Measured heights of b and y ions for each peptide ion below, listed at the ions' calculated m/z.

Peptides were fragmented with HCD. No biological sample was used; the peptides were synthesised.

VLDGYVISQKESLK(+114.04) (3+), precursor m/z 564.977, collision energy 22
213.160;26% "b2"
261.156;14% "y1"
328.187;4% "b3"
374.240;3% "y2"
461.272;2% "y3"
467.254;4% "y7(2+)"
523.796;4% "y8(2+)"
548.271;6% "b5"
573.330;5% "y9(2+)"
590.314;2% "y4"
616.830;1% "b11(2+)"
647.340;3% "b6"
654.862;4% "y10(2+)"
660.346;2% "b12(2+)"
683.372;12% "y11(2+)"
718.409;3% "y5"
740.886;100% "y12(2+)"
797.428;24% "y13(2+)"
846.468;2% "y6"
847.456;1% "b8"
933.500;12% "y7"
1046.584;7% "y8"
1145.652;1% "y9"

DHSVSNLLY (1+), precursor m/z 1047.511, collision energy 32
253.093;100% "b2"
295.165;1% "y2"
340.125;78% "b3"
439.194;30% "b4"
526.226;20% "b5"
640.269;43% "b6"
753.353;56% "b7"
866.437;11% "b8"
932.484;1% "y8"

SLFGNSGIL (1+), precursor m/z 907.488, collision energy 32
201.123;100% "b2"
245.186;24% "y2"
348.192;46% "b3"
389.239;15% "y4"
405.213;43% "b4"
519.256;31% "b5"
560.304;18% "y6"
606.288;53% "b6"
663.310;49% "b7"
707.372;34% "y7"
776.394;20% "b8"